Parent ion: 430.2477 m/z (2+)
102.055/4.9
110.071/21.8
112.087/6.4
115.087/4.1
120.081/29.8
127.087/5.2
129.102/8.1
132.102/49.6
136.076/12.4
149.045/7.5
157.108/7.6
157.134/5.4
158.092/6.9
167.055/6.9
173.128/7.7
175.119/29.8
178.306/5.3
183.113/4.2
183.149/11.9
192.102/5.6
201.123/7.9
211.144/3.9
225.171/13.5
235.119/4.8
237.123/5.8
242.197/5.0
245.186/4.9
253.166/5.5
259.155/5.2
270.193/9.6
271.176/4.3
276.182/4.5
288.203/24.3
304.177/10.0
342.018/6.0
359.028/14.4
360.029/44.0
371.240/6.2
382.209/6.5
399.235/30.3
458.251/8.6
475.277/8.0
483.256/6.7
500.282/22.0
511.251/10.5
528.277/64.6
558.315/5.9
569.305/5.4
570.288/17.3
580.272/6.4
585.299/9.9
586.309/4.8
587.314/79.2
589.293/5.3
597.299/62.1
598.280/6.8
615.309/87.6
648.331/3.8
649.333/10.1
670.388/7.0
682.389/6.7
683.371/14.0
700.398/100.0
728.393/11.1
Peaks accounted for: 132.102 = y1, 245.186 = y2, 270.193 = b2, 399.235 = b3, 528.277 = b4, 615.309 = b5, 728.393 = b6, 253.166 = b2-NH3, 382.209 = b3-NH3, 511.251 = b4-NH3, 597.299 = b5-H2O, 598.280 = b5-NH3, 242.197 = a2, 371.240 = a3, 500.282 = a4, 587.314 = a5, 700.398 = a6, 102.055 = imm E, 112.087 = imm R-NH3
Best match: RIEESLL
Match confidence: 0.98
Modifications: none
Elemental formula: C37H66N10O13
Calculated mass: 858.4811 Da
Precursor mass error: -0.3 ppm
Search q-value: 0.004
Protein match: Phosphate/phosphite/phosphonate ABC transporter substrate-binding protein (O3P69_000063, A0AAW0UVZ1)
Cleavage: one end was not made by the enzyme

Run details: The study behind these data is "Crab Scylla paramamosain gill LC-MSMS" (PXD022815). The sample was sourced from Scylla paramamosain. Proteins were digested with trypsin. Setup: Orbitrap Fusion Lumos, HCD.